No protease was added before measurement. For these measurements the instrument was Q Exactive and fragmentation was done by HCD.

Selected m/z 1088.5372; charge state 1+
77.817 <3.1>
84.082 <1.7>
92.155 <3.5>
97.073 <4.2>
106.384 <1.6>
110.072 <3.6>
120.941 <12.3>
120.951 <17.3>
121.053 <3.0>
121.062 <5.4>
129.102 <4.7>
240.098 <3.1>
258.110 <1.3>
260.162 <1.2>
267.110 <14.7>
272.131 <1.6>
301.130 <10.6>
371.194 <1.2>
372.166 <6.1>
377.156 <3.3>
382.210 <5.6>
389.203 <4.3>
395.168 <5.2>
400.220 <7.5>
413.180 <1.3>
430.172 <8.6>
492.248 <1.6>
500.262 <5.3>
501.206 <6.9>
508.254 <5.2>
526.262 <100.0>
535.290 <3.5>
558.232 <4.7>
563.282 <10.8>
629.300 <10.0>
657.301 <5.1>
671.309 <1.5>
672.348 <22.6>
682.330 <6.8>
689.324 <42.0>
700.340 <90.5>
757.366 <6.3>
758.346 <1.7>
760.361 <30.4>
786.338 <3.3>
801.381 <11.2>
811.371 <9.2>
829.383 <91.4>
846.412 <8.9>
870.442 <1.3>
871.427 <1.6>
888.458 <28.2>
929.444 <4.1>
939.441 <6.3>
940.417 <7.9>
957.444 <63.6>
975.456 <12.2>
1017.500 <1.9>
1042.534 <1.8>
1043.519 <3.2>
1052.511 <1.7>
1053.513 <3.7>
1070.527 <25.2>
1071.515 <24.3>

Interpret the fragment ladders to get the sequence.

The neutral mass calculated from the precursor m/z 1088.5372 and charge 1+ is 1087.530 Da.

y series, C-terminal end first, starting from the mass of water plus a proton (19.018):
y2 260.162: +241.144 = a gap that may be L/I + Q (this step gives no order)
y3 389.203: +129.041 = E
y4 526.262: +137.059 = H
y5 689.324: +163.062 = Y
y6 760.361: +71.037 = A
y7 888.458: +128.097 = K
y8 1017.500: +129.042 = E
Final y -> MH+: 71.04 = A

b ladder as read from the N-terminus, with a proton (1.007) as the base:
b? 400.220: +399.213 = an unassigned stretch
b? 563.282: +163.062 = Y
b? 700.340: +137.058 = H
b? 829.383: +129.043 = E
b? 957.444: +128.061 = Q
From the last b ion to the whole peptide (MH+, less water): 113.08 = L/I

The sequence assigned to this spectrum is AEKAYHEQL, and its computed mass is 1087.530 Da. Note that the steps do not separate L from I.

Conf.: very high, 99%
Annotation: 260.162 [y_2], 389.203 [y_3], 526.262 [y_4], 689.324 [y_5], 760.361 [y_6], 888.458 [y_7], 1017.500 [y_8], 400.220 [b_4], 563.282 [b_5], 700.340 [b_6], 829.383 [b_7], 957.444 [b_8], 371.194 [y_3-H2O], 508.254 [y_4-H2O], 671.309 [y_5-H2O], 870.442 [y_7-H2O], 871.427 [y_7-NH3], 382.210 [b_4-H2O], 682.330 [b_6-H2O], 811.371 [b_7-H2O], 939.441 [b_8-H2O], 940.417 [b_8-NH3], 535.290 [a_5], 672.348 [a_6], 929.444 [a_8], 1070.527 [prec-H2O], 1071.515 [prec-NH3], 240.098 [internal EQ-H2O], 258.110 [internal EQ], 267.110 [internal HE], 301.130 [internal YH], 372.166 [internal AYH], 377.156 [internal HEQ-H2O], 395.168 [internal HEQ], 430.172 [internal YHE], 492.248 [internal EKAY], 500.262 [internal KAYH], 501.206 [internal AYHE], 558.232 [internal YHEQ], 84.082 [immonium K-NH3], 110.072 [immonium H]